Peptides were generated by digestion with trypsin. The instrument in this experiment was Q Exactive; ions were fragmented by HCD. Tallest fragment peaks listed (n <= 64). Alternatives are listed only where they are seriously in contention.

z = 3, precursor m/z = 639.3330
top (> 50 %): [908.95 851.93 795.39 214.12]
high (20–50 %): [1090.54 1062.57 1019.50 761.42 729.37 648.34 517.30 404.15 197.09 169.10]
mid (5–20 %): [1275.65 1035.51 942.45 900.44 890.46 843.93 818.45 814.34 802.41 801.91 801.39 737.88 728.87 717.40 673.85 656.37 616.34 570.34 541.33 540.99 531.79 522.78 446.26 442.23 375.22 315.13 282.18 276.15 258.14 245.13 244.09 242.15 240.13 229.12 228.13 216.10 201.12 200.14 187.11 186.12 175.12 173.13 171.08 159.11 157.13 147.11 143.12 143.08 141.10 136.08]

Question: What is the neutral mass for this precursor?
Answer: 1914.977 Da, the result of (m/z minus 1.00728) times 3.

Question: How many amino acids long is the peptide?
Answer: The peptide is 17 residues long.

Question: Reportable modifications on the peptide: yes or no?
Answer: Yes, this peptide has carbamidomethylation on K7.

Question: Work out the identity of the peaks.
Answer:
mz,ion
143.08,internal-AA
147.11,y1
186.12,a2
197.09,b2-NH3
200.14,internal-NI-CO
201.12,internal-ID-CO
214.12,b2
216.10,internal-DQ-CO
228.13,internal-NI
229.12,internal-ID
242.15,internal-AAV
244.09,internal-DQ
245.13,internal-LM
258.14,y2-H2O
276.15,y2
315.13,internal-DQA
375.22,y3
442.23,b4
446.26,y4
517.30,y5
648.34,y6
673.85,y12++
728.87,y13-H2O++
729.37,y13-NH3++
737.88,y13++
761.42,y7
795.39,y14++
851.93,y15++
890.46,y8
900.44,y16-NH3++
908.95,y16++
1019.50,y9
1090.54,y10
1275.65,y11

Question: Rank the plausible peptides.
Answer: VNIDQAK(+57.02)AEELMAAVEK
Certainty: 0.90
Other candidates: -

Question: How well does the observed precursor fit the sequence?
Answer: m/z (calc) = 639.3313; error = +2.7 ppm.